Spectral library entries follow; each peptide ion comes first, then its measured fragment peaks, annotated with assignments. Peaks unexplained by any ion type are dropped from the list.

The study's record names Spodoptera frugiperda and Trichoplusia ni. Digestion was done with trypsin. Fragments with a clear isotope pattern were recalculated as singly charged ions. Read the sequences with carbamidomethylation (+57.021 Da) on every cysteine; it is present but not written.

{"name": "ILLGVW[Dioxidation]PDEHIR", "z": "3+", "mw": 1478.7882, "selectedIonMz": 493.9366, "mz_values": [110.072,129.102,143.118,157.097,159.092,171.113,175.119,199.180,227.175,267.109,270.179,284.197,288.203,318.145,375.166,425.262,479.188,488.250,536.293,537.283,554.304,592.271,669.332,749.357,766.383,967.426,984.453,1083.519,1140.544], "intensity_values": [18,35,3,16,2,9,18,66,28,2,7,4,8,3,7,10,3,3,3,2,28,2,9,5,100,30,19,3,14], "assignment": ["imm H","int(GV-CO)","int(LG-CO)","int(GV)","imm W","int(LG)","y1","a2","b2","int(EH)","int(LGV)","int(LLG)","y2","int(VW[Dioxidation])","int(GVW[Dioxidation])","y3","int(PDEH)","int(LGVW[Dioxidation])","y4-H2O","y4-NH3","y4","int(PDEHI)","y5","y6-NH3","y6","y7-NH3","y7","y8","y9"]}
ID confidence: fairly confident, 90%